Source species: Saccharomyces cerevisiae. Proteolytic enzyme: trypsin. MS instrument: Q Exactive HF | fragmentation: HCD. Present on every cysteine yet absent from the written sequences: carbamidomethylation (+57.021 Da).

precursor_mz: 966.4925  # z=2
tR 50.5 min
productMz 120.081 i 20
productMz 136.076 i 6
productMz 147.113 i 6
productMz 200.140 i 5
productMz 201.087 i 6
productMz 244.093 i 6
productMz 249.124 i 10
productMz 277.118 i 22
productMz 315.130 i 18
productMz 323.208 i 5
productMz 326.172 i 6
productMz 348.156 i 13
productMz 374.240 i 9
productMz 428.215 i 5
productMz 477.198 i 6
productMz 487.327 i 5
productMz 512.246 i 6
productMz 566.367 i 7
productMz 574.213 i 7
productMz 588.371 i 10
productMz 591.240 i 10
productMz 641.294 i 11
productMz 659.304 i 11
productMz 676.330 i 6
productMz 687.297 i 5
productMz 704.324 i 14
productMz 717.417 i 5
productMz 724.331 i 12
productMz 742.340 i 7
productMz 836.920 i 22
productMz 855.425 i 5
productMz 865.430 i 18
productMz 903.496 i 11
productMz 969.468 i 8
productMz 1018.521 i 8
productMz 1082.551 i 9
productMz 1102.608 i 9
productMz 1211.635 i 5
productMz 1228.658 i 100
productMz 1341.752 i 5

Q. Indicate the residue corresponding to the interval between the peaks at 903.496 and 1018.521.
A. Taking the difference yields 115.025, in agreement with aspartate (D), residue mass 115.027.

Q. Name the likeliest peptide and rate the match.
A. FEAENIPIDWETINIK, near certain

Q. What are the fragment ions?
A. 147.113 y1 +K; 374.240 y3 +NI; 487.327 y4 +I; 588.371 y5 +T; 717.417 y6 +E; 903.496 y7 +W; 1018.521 y8 +D; 1228.658 y10 +PI; 1341.752 y11 +I; 277.118 b2 +FE; 348.156 b3 +A; 477.198 b4 +E; 591.240 b5 +N; 704.324 b6 +I; 1211.635 y10-NH3; 574.213 b5-NH3; 687.297 b6-NH3; 249.124 a2; 676.330 a6; 201.087 EA internal; 244.093 EN internal; 315.130 AEN internal; 326.172 PID internal; 428.215 AENI internal; 641.294 PIDWE internal; 742.340 PIDWET internal; 120.081 imm. F

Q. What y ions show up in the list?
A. y1, y3, y4, y5, y6, y7, y8, y10 and y11.